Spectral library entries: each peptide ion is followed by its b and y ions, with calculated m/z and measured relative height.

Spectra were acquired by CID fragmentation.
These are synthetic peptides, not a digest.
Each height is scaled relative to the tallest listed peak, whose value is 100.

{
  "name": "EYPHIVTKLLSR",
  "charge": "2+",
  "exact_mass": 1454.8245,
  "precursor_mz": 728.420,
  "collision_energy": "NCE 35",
  "peaks": [
  {"mass_to_charge": 262.151, "i": 2, "ann": "y2+"},
  {"mass_to_charge": 375.235, "i": 2, "ann": "y3+"},
  {"mass_to_charge": 488.319, "i": 5, "ann": "y4+"},
  {"mass_to_charge": 527.225, "i": 6, "ann": "b4+"},
  {"mass_to_charge": 533.840, "i": 6, "ann": "y9++"},
  {"mass_to_charge": 541.306, "i": 2, "ann": "b9++"},
  {"mass_to_charge": 582.367, "i": 100, "ann": "y10++"},
  {"mass_to_charge": 616.414, "i": 6, "ann": "y5+"},
  {"mass_to_charge": 640.309, "i": 9, "ann": "b5+"},
  {"mass_to_charge": 641.364, "i": 3, "ann": "b11++"},
  {"mass_to_charge": 663.898, "i": 21, "ann": "y11++"},
  {"mass_to_charge": 717.462, "i": 11, "ann": "y6+"},
  {"mass_to_charge": 739.377, "i": 2, "ann": "b6+"},
  {"mass_to_charge": 816.530, "i": 30, "ann": "y7+"},
  {"mass_to_charge": 840.425, "i": 4, "ann": "b7+"},
  {"mass_to_charge": 929.614, "i": 14, "ann": "y8+"},
  {"mass_to_charge": 968.520, "i": 2, "ann": "b8+"},
  {"mass_to_charge": 1066.673, "i": 5, "ann": "y9+"},
  {"mass_to_charge": 1163.726, "i": 4, "ann": "y10+"},
  {"mass_to_charge": 1194.688, "i": 1, "ann": "b10+"},
  {"mass_to_charge": 1281.720, "i": 1, "ann": "b11+"}
]
}

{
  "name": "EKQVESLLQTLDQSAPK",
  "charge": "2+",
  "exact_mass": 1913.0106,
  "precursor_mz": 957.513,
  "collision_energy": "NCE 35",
  "peaks": [
  {"mass_to_charge": 315.203, "i": 9, "ann": "y3+"},
  {"mass_to_charge": 386.203, "i": 7, "ann": "b3+"},
  {"mass_to_charge": 402.235, "i": 13, "ann": "y4+"},
  {"mass_to_charge": 464.261, "i": 1, "ann": "b8++"},
  {"mass_to_charge": 485.272, "i": 12, "ann": "b4+"},
  {"mass_to_charge": 494.259, "i": 1, "ann": "y9++"},
  {"mass_to_charge": 528.290, "i": 2, "ann": "b9++"},
  {"mass_to_charge": 530.293, "i": 45, "ann": "y5+"},
  {"mass_to_charge": 550.801, "i": 5, "ann": "y10++"},
  {"mass_to_charge": 578.814, "i": 5, "ann": "b10++"},
  {"mass_to_charge": 607.343, "i": 5, "ann": "y11++"},
  {"mass_to_charge": 614.314, "i": 18, "ann": "b5+"},
  {"mass_to_charge": 635.356, "i": 2, "ann": "b11++"},
  {"mass_to_charge": 645.320, "i": 39, "ann": "y6+"},
  {"mass_to_charge": 650.859, "i": 2, "ann": "y12++"},
  {"mass_to_charge": 692.870, "i": 5, "ann": "b12++"},
  {"mass_to_charge": 701.346, "i": 6, "ann": "b6+"},
  {"mass_to_charge": 715.380, "i": 5, "ann": "y13++"},
  {"mass_to_charge": 756.899, "i": 4, "ann": "b13++"},
  {"mass_to_charge": 758.404, "i": 35, "ann": "y7+"},
  {"mass_to_charge": 764.914, "i": 5, "ann": "y14++"},
  {"mass_to_charge": 800.415, "i": 4, "ann": "b14++"},
  {"mass_to_charge": 814.430, "i": 29, "ann": "b7+"},
  {"mass_to_charge": 828.944, "i": 10, "ann": "y15++"},
  {"mass_to_charge": 835.933, "i": 6, "ann": "b15++"},
  {"mass_to_charge": 859.452, "i": 91, "ann": "y8+"},
  {"mass_to_charge": 884.460, "i": 13, "ann": "b16++"},
  {"mass_to_charge": 892.991, "i": 28, "ann": "y16++"},
  {"mass_to_charge": 927.515, "i": 71, "ann": "b8+"},
  {"mass_to_charge": 987.511, "i": 57, "ann": "y9+"},
  {"mass_to_charge": 1055.573, "i": 32, "ann": "b9+"},
  {"mass_to_charge": 1100.595, "i": 100, "ann": "y10+"},
  {"mass_to_charge": 1156.621, "i": 15, "ann": "b10+"},
  {"mass_to_charge": 1213.679, "i": 39, "ann": "y11+"},
  {"mass_to_charge": 1269.705, "i": 23, "ann": "b11+"},
  {"mass_to_charge": 1300.711, "i": 100, "ann": "y12+"},
  {"mass_to_charge": 1384.732, "i": 57, "ann": "b12+"},
  {"mass_to_charge": 1429.753, "i": 59, "ann": "y13+"},
  {"mass_to_charge": 1512.790, "i": 12, "ann": "b13+"},
  {"mass_to_charge": 1528.822, "i": 37, "ann": "y14+"},
  {"mass_to_charge": 1599.822, "i": 16, "ann": "b14+"},
  {"mass_to_charge": 1656.880, "i": 20, "ann": "y15+"},
  {"mass_to_charge": 1670.859, "i": 44, "ann": "b15+"},
  {"mass_to_charge": 1767.912, "i": 1, "ann": "b16+"}
]
}

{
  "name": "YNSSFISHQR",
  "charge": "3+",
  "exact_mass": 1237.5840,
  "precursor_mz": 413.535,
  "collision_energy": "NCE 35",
  "peaks": [
  {"mass_to_charge": 220.622, "i": 2, "ann": "y3++"},
  {"mass_to_charge": 264.138, "i": 3, "ann": "y4++"},
  {"mass_to_charge": 278.114, "i": 25, "ann": "b2+"},
  {"mass_to_charge": 303.178, "i": 3, "ann": "y2+"},
  {"mass_to_charge": 320.680, "i": 5, "ann": "y5++"},
  {"mass_to_charge": 365.146, "i": 2, "ann": "b3+"},
  {"mass_to_charge": 394.214, "i": 17, "ann": "y6++"},
  {"mass_to_charge": 437.730, "i": 12, "ann": "y7++"},
  {"mass_to_charge": 440.236, "i": 3, "ann": "y3+"},
  {"mass_to_charge": 481.246, "i": 100, "ann": "y8++"},
  {"mass_to_charge": 527.268, "i": 6, "ann": "y4+"},
  {"mass_to_charge": 538.268, "i": 31, "ann": "y9++"},
  {"mass_to_charge": 640.353, "i": 1, "ann": "y5+"}
]
}

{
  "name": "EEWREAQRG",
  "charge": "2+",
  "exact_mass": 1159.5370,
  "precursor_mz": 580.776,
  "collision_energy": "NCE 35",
  "peaks": [
  {"mass_to_charge": 232.140, "i": 1, "ann": "y2+"},
  {"mass_to_charge": 259.092, "i": 1, "ann": "b2+"},
  {"mass_to_charge": 360.199, "i": 3, "ann": "y3+"},
  {"mass_to_charge": 431.236, "i": 11, "ann": "y4+"},
  {"mass_to_charge": 451.733, "i": 100, "ann": "y7++"},
  {"mass_to_charge": 516.255, "i": 23, "ann": "y8++"},
  {"mass_to_charge": 543.260, "i": 13, "ann": "b8++"},
  {"mass_to_charge": 560.279, "i": 11, "ann": "y5+"},
  {"mass_to_charge": 601.273, "i": 2, "ann": "b4+"},
  {"mass_to_charge": 730.315, "i": 5, "ann": "b5+"},
  {"mass_to_charge": 801.353, "i": 2, "ann": "b6+"},
  {"mass_to_charge": 929.411, "i": 2, "ann": "b7+"}
]
}

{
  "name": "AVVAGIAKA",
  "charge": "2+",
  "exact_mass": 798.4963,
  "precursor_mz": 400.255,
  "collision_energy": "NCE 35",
  "peaks": [
  {"mass_to_charge": 171.113, "i": 25, "ann": "b2+"},
  {"mass_to_charge": 218.150, "i": 6, "ann": "y2+"},
  {"mass_to_charge": 270.181, "i": 15, "ann": "b3+"},
  {"mass_to_charge": 289.187, "i": 5, "ann": "y3+"},
  {"mass_to_charge": 315.203, "i": 13, "ann": "y7++"},
  {"mass_to_charge": 341.218, "i": 21, "ann": "b4+"},
  {"mass_to_charge": 355.732, "i": 100, "ann": "b8++"},
  {"mass_to_charge": 459.293, "i": 27, "ann": "y5+"},
  {"mass_to_charge": 511.324, "i": 10, "ann": "b6+"},
  {"mass_to_charge": 530.330, "i": 23, "ann": "y6+"},
  {"mass_to_charge": 582.361, "i": 15, "ann": "b7+"},
  {"mass_to_charge": 629.398, "i": 57, "ann": "y7+"},
  {"mass_to_charge": 710.456, "i": 16, "ann": "b8+"}
]
}

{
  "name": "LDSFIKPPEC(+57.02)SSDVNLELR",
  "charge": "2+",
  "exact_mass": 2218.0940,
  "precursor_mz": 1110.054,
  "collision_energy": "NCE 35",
  "peaks": [
  {"mass_to_charge": 417.246, "i": 3, "ann": "y3+"},
  {"mass_to_charge": 463.219, "i": 5, "ann": "b4+"},
  {"mass_to_charge": 530.330, "i": 2, "ann": "y4+"},
  {"mass_to_charge": 576.303, "i": 7, "ann": "b5+"},
  {"mass_to_charge": 704.398, "i": 1, "ann": "b6+"},
  {"mass_to_charge": 743.441, "i": 10, "ann": "y6+"},
  {"mass_to_charge": 758.359, "i": 13, "ann": "y13++"},
  {"mass_to_charge": 801.451, "i": 2, "ann": "b7+"},
  {"mass_to_charge": 822.406, "i": 12, "ann": "y14++"},
  {"mass_to_charge": 858.468, "i": 1, "ann": "y7+"},
  {"mass_to_charge": 878.949, "i": 2, "ann": "y15++"},
  {"mass_to_charge": 945.500, "i": 2, "ann": "y8+"},
  {"mass_to_charge": 995.999, "i": 34, "ann": "y17++"},
  {"mass_to_charge": 1027.546, "i": 2, "ann": "b9+"},
  {"mass_to_charge": 1032.532, "i": 2, "ann": "y9+"},
  {"mass_to_charge": 1192.563, "i": 4, "ann": "y10+"},
  {"mass_to_charge": 1321.605, "i": 2, "ann": "y11+"},
  {"mass_to_charge": 1418.658, "i": 7, "ann": "y12+"},
  {"mass_to_charge": 1476.667, "i": 5, "ann": "b13+"},
  {"mass_to_charge": 1515.711, "i": 100, "ann": "y13+"},
  {"mass_to_charge": 1643.806, "i": 5, "ann": "y14+"},
  {"mass_to_charge": 1931.906, "i": 1, "ann": "b17+"}
]
}

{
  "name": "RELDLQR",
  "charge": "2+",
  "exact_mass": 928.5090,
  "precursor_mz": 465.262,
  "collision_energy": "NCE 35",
  "peaks": [
  {"mass_to_charge": 175.119, "i": 16, "ann": "y1+"},
  {"mass_to_charge": 286.151, "i": 6, "ann": "b2+"},
  {"mass_to_charge": 303.178, "i": 2, "ann": "y2+"},
  {"mass_to_charge": 399.235, "i": 7, "ann": "b3+"},
  {"mass_to_charge": 416.262, "i": 100, "ann": "y3+"},
  {"mass_to_charge": 514.262, "i": 97, "ann": "b4+"},
  {"mass_to_charge": 531.289, "i": 4, "ann": "y4+"},
  {"mass_to_charge": 627.346, "i": 13, "ann": "b5+"},
  {"mass_to_charge": 644.373, "i": 10, "ann": "y5+"},
  {"mass_to_charge": 755.405, "i": 19, "ann": "b6+"},
  {"mass_to_charge": 773.415, "i": 10, "ann": "y6+"}
]
}

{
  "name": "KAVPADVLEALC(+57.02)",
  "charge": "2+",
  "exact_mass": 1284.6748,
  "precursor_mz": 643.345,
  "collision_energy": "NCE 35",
  "peaks": [
  {"mass_to_charge": 292.133, "i": 21, "ann": "y2+"},
  {"mass_to_charge": 299.208, "i": 33, "ann": "b3+"},
  {"mass_to_charge": 363.170, "i": 12, "ann": "y3+"},
  {"mass_to_charge": 462.263, "i": 2, "ann": "b9++"},
  {"mass_to_charge": 467.298, "i": 4, "ann": "b5+"},
  {"mass_to_charge": 492.212, "i": 13, "ann": "y4+"},
  {"mass_to_charge": 497.782, "i": 27, "ann": "b10++"},
  {"mass_to_charge": 554.324, "i": 35, "ann": "b11++"},
  {"mass_to_charge": 582.325, "i": 7, "ann": "b6+"},
  {"mass_to_charge": 605.296, "i": 34, "ann": "y5+"},
  {"mass_to_charge": 681.393, "i": 38, "ann": "b7+"},
  {"mass_to_charge": 704.365, "i": 5, "ann": "y6+"},
  {"mass_to_charge": 794.477, "i": 24, "ann": "b8+"},
  {"mass_to_charge": 819.392, "i": 3, "ann": "y7+"},
  {"mass_to_charge": 923.520, "i": 30, "ann": "b9+"},
  {"mass_to_charge": 987.482, "i": 82, "ann": "y9+"},
  {"mass_to_charge": 994.557, "i": 47, "ann": "b10+"},
  {"mass_to_charge": 1086.550, "i": 2, "ann": "y10+"},
  {"mass_to_charge": 1107.641, "i": 100, "ann": "b11+"}
]
}

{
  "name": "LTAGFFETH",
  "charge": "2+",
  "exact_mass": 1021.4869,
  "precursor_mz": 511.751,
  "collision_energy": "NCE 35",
  "peaks": [
  {"mass_to_charge": 156.077, "i": 6, "ann": "y1+"},
  {"mass_to_charge": 215.139, "i": 24, "ann": "b2+"},
  {"mass_to_charge": 257.124, "i": 4, "ann": "y2+"},
  {"mass_to_charge": 286.176, "i": 1, "ann": "b3+"},
  {"mass_to_charge": 340.656, "i": 3, "ann": "y5++"},
  {"mass_to_charge": 343.198, "i": 4, "ann": "b4+"},
  {"mass_to_charge": 369.166, "i": 2, "ann": "y6++"},
  {"mass_to_charge": 386.167, "i": 6, "ann": "y3+"},
  {"mass_to_charge": 404.685, "i": 9, "ann": "y7++"},
  {"mass_to_charge": 455.209, "i": 9, "ann": "y8++"},
  {"mass_to_charge": 490.266, "i": 22, "ann": "b5+"},
  {"mass_to_charge": 533.235, "i": 28, "ann": "y4+"},
  {"mass_to_charge": 637.334, "i": 4, "ann": "b6+"},
  {"mass_to_charge": 680.304, "i": 16, "ann": "y5+"},
  {"mass_to_charge": 737.325, "i": 32, "ann": "y6+"},
  {"mass_to_charge": 766.377, "i": 2, "ann": "b7+"},
  {"mass_to_charge": 808.362, "i": 100, "ann": "y7+"},
  {"mass_to_charge": 867.425, "i": 3, "ann": "b8+"},
  {"mass_to_charge": 909.410, "i": 10, "ann": "y8+"}
]
}